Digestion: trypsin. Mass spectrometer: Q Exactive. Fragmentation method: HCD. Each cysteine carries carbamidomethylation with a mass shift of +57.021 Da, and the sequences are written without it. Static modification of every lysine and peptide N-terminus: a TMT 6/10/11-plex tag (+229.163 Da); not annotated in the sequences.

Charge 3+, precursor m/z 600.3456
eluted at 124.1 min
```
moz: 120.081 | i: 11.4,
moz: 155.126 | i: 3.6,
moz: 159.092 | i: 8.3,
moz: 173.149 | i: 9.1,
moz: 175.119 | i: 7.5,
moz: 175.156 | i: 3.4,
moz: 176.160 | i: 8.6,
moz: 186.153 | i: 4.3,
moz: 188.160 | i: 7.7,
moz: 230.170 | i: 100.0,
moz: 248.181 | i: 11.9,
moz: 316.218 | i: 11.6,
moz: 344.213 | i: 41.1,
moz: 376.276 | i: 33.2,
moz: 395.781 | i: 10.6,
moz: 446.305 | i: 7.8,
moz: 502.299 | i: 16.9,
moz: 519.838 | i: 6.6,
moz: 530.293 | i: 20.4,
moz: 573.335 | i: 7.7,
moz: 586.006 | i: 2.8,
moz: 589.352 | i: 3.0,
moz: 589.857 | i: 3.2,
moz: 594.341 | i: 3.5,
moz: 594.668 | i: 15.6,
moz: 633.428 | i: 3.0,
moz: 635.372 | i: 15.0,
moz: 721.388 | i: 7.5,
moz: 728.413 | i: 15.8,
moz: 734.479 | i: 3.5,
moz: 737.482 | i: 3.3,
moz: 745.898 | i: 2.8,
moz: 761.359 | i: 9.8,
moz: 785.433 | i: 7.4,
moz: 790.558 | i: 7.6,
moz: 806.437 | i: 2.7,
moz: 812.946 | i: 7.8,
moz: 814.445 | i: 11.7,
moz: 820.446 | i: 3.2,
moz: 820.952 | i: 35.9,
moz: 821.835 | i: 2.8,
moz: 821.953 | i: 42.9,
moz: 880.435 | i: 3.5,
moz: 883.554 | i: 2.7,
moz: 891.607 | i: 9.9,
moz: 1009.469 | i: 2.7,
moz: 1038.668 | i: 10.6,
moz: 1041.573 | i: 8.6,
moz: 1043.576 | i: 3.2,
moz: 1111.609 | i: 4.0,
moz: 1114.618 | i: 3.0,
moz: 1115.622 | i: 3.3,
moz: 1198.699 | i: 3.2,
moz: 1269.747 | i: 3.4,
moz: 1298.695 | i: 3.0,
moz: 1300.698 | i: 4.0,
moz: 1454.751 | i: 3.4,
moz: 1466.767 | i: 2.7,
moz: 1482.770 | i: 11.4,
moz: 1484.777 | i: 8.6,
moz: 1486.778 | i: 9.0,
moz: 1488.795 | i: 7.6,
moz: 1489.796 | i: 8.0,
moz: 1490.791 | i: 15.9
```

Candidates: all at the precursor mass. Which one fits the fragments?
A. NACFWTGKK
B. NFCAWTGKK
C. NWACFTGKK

The answer is C, NWACFTGKK.

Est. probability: 0.99
Assigned peaks: 230.170 is cleaved tag | 344.213 is b_1 | 376.276 is y_1 | 530.293 is b_2 | 502.299 is a_2 | 728.413 is y_8++ | 594.668 is precursor-NH3+++ | 635.372 is y_7++ | 316.218 is a_1 | 120.081 is Imm-F | 395.781 is y_3++ | 1038.668 is y_5 | 891.607 is y_4 | 761.359 is b_4 | 159.092 is Imm-W | 446.305 is y_4++ | 573.335 is a_3 | 790.558 is y_3 | 519.838 is y_5++ | 594.341 is precursor-H2O+++ | 1269.747 is y_7 | 1198.699 is y_6 | 1009.469 is b_6